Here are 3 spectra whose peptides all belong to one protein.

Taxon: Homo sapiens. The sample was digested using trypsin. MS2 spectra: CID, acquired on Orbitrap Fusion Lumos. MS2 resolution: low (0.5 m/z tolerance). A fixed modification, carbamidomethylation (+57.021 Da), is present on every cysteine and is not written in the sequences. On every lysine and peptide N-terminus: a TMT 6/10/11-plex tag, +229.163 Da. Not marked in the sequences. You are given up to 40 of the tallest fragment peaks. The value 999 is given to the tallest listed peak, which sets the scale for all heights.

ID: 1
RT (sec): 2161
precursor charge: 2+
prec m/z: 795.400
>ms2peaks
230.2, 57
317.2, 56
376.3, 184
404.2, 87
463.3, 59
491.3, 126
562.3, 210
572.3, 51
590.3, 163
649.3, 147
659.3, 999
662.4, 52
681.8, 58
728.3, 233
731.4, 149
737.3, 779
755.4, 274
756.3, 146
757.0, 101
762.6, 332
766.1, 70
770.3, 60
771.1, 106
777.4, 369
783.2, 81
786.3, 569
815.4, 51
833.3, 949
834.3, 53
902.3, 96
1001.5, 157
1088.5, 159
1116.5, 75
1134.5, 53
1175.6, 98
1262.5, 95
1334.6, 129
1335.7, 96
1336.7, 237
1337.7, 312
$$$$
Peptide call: SSSVS[Phospho]PSSWK - 99%
Fragment ions: {"b1": 317.2, "y1 or a2": 376.3, "b2": 404.2, "a3": 463.3, "b3": 491.3, "y2": 562.3, "b4-H2O": 572.3, "b4": 590.3, "y3": 649.3, "b5-H3PO4": 659.3, "parent-H2O(2+)": 786.3, "y5-H2O": 815.4, "y5": 833.3, "y5+i": 834.3, "y6-H3PO4": 902.3, "y7-H3PO4": 1001.5, "y8-H3PO4": 1088.5, "b9-H3PO4": 1116.5, "y9-H3PO4": 1175.6}

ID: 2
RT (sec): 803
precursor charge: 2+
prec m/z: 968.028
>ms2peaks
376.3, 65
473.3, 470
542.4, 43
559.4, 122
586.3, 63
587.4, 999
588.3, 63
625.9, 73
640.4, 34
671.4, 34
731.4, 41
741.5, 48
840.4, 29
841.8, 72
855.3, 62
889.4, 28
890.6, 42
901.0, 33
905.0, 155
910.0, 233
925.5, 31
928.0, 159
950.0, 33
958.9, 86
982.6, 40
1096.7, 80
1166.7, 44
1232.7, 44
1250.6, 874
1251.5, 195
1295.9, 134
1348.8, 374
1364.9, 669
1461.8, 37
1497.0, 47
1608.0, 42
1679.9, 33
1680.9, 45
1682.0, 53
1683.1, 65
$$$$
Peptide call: KPGPSGPSES[Phospho]PK - 99%
Fragment ions: {"y1": 376.3, "y2": 473.3, "y3-H3PO4": 542.4, "a1": 559.4, "b1": 587.4, "b1+i": 588.3, "y11-H3PO4(2+)": 625.9, "y3": 640.4, "y4-H3PO4": 671.4, "b11-H3PO4(2+)": 731.4, "b3": 741.5, "y6-H3PO4": 855.3, "b5": 925.5, "parent-H2O(2+)": 958.9, "b6": 982.6, "y9-H3PO4": 1096.7, "b8": 1166.7, "y11-H3PO4": 1250.6, "y11": 1348.8, "b10-H3PO4": 1364.9, "b11-H3PO4": 1461.8}

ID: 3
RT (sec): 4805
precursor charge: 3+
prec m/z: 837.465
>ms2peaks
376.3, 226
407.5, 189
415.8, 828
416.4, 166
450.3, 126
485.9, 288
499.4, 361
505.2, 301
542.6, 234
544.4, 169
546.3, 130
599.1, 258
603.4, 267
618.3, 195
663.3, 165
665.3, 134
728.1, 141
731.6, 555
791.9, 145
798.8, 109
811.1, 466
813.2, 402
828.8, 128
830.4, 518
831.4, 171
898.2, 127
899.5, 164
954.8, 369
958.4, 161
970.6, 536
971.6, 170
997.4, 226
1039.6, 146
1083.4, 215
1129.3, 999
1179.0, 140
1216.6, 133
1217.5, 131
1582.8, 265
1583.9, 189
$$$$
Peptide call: CDILVQEELLAS[Phospho]PKK - 99%
Fragment ions: {"y1": 376.3, "y3(2+) or b5(2+)": 415.8, "y4-H3PO4(2+)": 450.3, "y5-H3PO4(2+) or y9-H3PO4(3+)": 485.9, "y4(2+)": 499.4, "b2": 505.2, "y6-H3PO4(2+)": 542.6, "b7(2+)": 544.4, "y7-H3PO4(2+) or y12-H3PO4(3+)": 599.1, "b3": 618.3, "y8-H3PO4(2+) or y13-H2O(3+)": 663.3, "b9(2+)": 665.3, "y9-H3PO4(2+)": 728.1, "b12-H3PO4(2+) or y10-H3PO4(2+)": 791.9, "b5": 830.4, "b5+i": 831.4, "y12-H3PO4(2+)": 898.2, "y4-H3PO4": 899.5, "y13-H3PO4(2+)": 954.8, "b6": 958.4, "y5-H3PO4": 970.6, "y5-H3PO4+i": 971.6, "y4": 997.4, "b8": 1216.6, "b12-H3PO4 or y10-H3PO4": 1582.8}

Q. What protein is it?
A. Chromosome alignment-maintaining phosphoprotein 1 (CHAMP1, Q96JM3).

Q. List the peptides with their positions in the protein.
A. SSSVSPSSWK (372-381), KPGPSGPSESPK (498-509), CDILVQEELLASPKK (592-606).

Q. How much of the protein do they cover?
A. Coverage by residue: 37 of 812 (5%).